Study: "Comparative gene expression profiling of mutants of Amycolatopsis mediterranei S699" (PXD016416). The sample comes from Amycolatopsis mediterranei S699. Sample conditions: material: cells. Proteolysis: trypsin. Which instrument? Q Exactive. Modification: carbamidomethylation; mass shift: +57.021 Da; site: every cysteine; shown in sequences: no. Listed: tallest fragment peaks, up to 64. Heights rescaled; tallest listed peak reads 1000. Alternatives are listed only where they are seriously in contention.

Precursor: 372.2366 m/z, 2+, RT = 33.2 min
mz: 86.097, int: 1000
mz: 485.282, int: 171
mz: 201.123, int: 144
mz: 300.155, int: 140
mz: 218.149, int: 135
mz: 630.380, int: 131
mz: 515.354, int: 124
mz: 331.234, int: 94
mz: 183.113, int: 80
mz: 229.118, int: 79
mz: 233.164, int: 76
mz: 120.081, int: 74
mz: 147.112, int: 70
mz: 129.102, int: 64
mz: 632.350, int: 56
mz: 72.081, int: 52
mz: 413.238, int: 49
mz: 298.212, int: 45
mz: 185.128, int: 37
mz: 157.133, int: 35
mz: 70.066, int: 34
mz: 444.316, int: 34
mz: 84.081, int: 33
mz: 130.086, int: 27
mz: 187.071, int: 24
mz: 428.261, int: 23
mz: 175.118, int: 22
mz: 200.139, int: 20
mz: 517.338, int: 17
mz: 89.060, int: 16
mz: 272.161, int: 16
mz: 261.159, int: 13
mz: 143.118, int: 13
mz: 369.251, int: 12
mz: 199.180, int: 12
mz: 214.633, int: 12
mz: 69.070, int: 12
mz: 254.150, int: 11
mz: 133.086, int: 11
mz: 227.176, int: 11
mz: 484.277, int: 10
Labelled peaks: {"y1": 147.112, "y2": 218.149, "y3": 331.234, "y4": 444.316, "y5": 515.354, "y6": 630.380, "b2": 229.118, "b3": 300.155, "b4": 413.238, "y1-H2O": 129.102, "y1-NH3": 130.086, "y2-H2O": 200.139, "a2": 201.123, "a3": 272.161, "int AL-CO": 157.133, "int AL": 185.128, "int DA": 187.071, "int LL-CO": 199.180, "int LL": 227.176, "int ALL": 298.212, "int ALLA": 369.251, "immonium K-NH3": 84.081, "immonium L/I": 86.097}
Putative peptide: LDALLAK 99%
Modified residues: none | Elemental formula: C34H62N8O10 | Theoretical neutral mass: 742.4589 Da | Error: -0.3 ppm | Intensity explained: 77% | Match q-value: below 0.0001 | From protein: Activator of HSP90 ATPase (RAM_20870, A0A9R0U9B6) | Position in protein: 154-160 | Species: Amycolatopsis mediterranei | Neutral mass: 742.459 Da | Residues the ladder does not order: none